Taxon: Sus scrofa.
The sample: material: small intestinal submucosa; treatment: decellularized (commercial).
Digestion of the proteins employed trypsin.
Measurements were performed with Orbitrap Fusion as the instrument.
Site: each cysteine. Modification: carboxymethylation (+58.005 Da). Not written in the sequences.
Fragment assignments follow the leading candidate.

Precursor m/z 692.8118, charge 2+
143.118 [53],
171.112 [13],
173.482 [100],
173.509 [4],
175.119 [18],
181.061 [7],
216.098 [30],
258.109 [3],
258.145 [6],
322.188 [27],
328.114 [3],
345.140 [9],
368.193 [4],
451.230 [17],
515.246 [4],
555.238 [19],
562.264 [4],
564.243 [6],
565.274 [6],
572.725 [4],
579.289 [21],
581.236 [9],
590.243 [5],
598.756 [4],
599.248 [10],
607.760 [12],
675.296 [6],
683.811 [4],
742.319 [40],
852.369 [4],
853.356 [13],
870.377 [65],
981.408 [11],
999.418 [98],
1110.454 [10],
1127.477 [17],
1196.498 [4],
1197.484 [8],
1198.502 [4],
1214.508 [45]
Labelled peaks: {"y1 +R": 175.119, "y2 +F": 322.188, "y3 +E": 451.230, "y4 +Q": 579.289, "y5 +M(+31.99)": 742.319, "y6 +Q": 870.377, "y7 +E": 999.418, "y8 +Q": 1127.477, "y8^2": 564.243, "y9 +S": 1214.508, "y9^2": 607.760, "b2 +GI": 171.112, "b3 +S": 258.145, "b5 +QE": 515.246, "y4-NH3": 562.264, "y6-H2O": 852.369, "y6-NH3": 853.356, "y7-H2O": 981.408, "y8-NH3": 1110.454, "y8-H2O^2": 555.238, "y9-H2O": 1196.498, "y9-NH3": 1197.484, "y9-H2O^2": 598.756, "y9-NH3^2": 599.248, "b4-H2O": 368.193, "a2": 143.118, "parent-H2O^2": 683.811, "int(SQ)": 216.098, "int(QE)": 258.109, "int(SQE)": 345.140}
Best hit: GISQEQM(+31.99)QEFR
Est. probability: 90%
Modifications: dioxidation on M7 | Calculated monoisotopic mass: 1383.6089 Da | Backbone bonds with an ion: 9 of 10 | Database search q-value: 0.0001 | Precursor neutral mass: 1383.609 Da | Order not shown by the fragments: G1-I2